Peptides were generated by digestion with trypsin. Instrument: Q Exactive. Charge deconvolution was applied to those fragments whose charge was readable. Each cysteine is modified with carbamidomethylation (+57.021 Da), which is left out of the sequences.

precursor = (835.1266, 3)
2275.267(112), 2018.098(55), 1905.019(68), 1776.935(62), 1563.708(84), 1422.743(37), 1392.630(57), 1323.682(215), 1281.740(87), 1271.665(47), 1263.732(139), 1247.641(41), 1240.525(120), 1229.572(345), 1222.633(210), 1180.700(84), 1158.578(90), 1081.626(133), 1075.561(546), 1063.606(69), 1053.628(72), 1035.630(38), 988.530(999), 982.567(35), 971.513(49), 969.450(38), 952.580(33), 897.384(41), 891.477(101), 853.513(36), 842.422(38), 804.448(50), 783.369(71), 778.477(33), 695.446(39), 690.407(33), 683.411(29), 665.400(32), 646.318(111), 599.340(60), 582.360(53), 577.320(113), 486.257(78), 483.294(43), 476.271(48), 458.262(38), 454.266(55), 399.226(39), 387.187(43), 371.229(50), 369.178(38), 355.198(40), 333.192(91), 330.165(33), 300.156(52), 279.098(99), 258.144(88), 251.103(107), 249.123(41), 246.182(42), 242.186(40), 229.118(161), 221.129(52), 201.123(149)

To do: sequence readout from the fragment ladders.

Precursor (3+) at m/z 835.1266: neutral mass 2502.358 Da.

y ladder as read from the C-terminus, with water plus a proton (19.018) as the base:
y2 246.182: +227.164 = a gap that could be K + V
y4 476.271: +230.089 = a gap that could be E + T, or M + V
y5 577.320: +101.049 = T
y6 690.407: +113.087 = L/I
y7 804.448: +114.041 = N
y8 891.477: +87.029 = S
y9 988.530: +97.053 = P
y10 1075.561: +87.031 = S
y11 1222.633: +147.072 = F
y12 1323.682: +101.049 = T
y13 1422.743: +99.061 = V
y? 1776.935: +354.192 = unidentified residues
y? 1905.019: +128.084 = K
y? 2018.098: +113.079 = L/I
Between the last y ion and the whole peptide (MH+): 485.27 = unidentified residues

With a proton (1.007) as the starting point, the b ladder from the N-terminus reads:
b2 229.118: +228.111 = a gap that could be D + L/I, or E + V, or M + P
b3 330.165: +101.047 = T
b4 387.187: +57.022 = G
b5 486.257: +99.070 = V
b6 599.340: +113.083 = L/I
b? 982.567: +383.227 = unidentified residues
b? 1081.626: +99.059 = V
b? 1180.700: +99.074 = V
b? 1281.740: +101.040 = T

The complement of y 1776.935 lies 255.13 from b 982.567: unidentified residues

These singly charged ions give only part of the sequence: [gap 228.111]TGVLK[gap 255.13]VVTFSPSNLT[gap 230.089][gap 227.164]. L = Leu or Ile.

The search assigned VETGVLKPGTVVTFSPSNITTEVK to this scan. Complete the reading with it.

228.111 = VE (calculated 228.111)
255.13 = PGT (calculated 255.122)
230.089 = TE (calculated 230.090)
227.164 = VK (calculated 227.163)
Total: 2502.358 Da calculated, 2502.358 Da from the precursor.

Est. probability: 99%
Marked peaks:
* 201.12 = a2
* 221.13 = TF-CO internal
* 229.12 = b2
* 242.19 = LK internal
* 246.18 = y2
* 249.12 = TF internal
* 258.14 = TGV internal
* 330.17 = b3
* 355.20 = PGTV internal
* 369.18 = b4-H2O
* 371.23 = TGVL internal
* 387.19 = b4
* 454.27 = PGTVV internal
* 458.26 = y4-H2O
* 476.27 = y4
* 486.26 = b5
* 577.32 = y5
* 599.34 = b6
* 690.41 = y6
* 804.45 = y7
* 891.48 = y8
* 971.51 = y9-NH3
* 982.57 = b10
* 988.53 = y9
* 1053.63 = a11
* 1063.61 = b11-H2O
* 1075.56 = y10
* 1081.63 = b11
* 1180.70 = b12
* 1222.63 = y11
* 1263.73 = b13-H2O
* 1281.74 = b13
* 1323.68 = y12
* 1422.74 = y13
* 1776.94 = y17
* 1905.02 = y18
* 2018.10 = y19
* 2275.27 = y22